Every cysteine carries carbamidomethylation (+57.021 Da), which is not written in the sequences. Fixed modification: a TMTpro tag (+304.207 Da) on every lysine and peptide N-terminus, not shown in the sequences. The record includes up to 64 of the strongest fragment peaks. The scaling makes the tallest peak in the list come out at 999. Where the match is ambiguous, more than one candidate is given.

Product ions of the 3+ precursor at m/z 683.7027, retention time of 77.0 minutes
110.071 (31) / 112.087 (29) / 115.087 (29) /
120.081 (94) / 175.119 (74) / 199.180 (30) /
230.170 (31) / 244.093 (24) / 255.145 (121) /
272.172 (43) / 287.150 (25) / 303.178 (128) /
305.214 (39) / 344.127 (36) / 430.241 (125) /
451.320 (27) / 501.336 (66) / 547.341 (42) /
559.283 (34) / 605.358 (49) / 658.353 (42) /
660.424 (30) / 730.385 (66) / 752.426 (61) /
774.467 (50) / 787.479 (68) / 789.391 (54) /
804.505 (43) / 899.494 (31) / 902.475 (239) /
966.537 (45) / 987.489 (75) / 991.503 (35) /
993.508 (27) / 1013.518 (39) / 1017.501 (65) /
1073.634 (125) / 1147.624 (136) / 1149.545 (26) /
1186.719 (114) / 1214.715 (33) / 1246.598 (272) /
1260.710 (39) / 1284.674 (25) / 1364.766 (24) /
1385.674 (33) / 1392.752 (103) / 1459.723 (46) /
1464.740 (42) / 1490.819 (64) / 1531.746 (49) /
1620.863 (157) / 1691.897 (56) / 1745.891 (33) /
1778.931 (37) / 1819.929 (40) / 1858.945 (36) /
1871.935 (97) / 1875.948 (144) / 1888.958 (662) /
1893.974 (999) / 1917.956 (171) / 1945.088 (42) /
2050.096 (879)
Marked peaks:
* 175.119 = y1 +R
* 272.172 = y2 +P
* 430.241 = y4 +AS
* 559.283 = y5 +E
* 658.353 = y6 +V
* 789.391 = y7 +M
* 902.475 = y8 +L
* 1017.501 = y9 +D
* 501.336 = b2 +PV
* 804.505 = b4 +FR
* 1147.624 = b7 +PMD
* 1260.710 = b8 +L
* 1490.819 = b10 +MV
* 255.145 = y2-NH3
* 1531.746 = y13-NH3
* 787.479 = b4-NH3
* 344.127 = internal PMD
* 112.087 = imm. R-NH3
* 120.081 = imm. F
* 305.214 = intact tag
Rank 1: PVFRPMDLMVEASPR
Confidence: 99%
Molecular formula: C85[13C]7H150N22[15N]2O24S2
Monoisotopic mass: 2048.0872 Da
Cleavages seen: 10 of 14
From protein: Serine/threonine-protein phosphatase 2A 55 kDa regulatory subunit B alpha isoform (Ppp2r2a, P36876)
Position in protein: 155-169
Measured neutral mass: 2048.086 Da
Peptide ends: one end was not made by the enzyme

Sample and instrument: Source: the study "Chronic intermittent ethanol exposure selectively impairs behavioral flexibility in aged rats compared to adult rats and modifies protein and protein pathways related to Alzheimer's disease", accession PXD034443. In terms of species, the sample is from Rattus norvegicus. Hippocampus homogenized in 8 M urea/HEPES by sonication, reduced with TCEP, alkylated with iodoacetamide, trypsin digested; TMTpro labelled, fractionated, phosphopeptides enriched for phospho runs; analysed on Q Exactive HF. The peptides come from proteins digested with trypsin. Analysis was carried out on Q Exactive HF.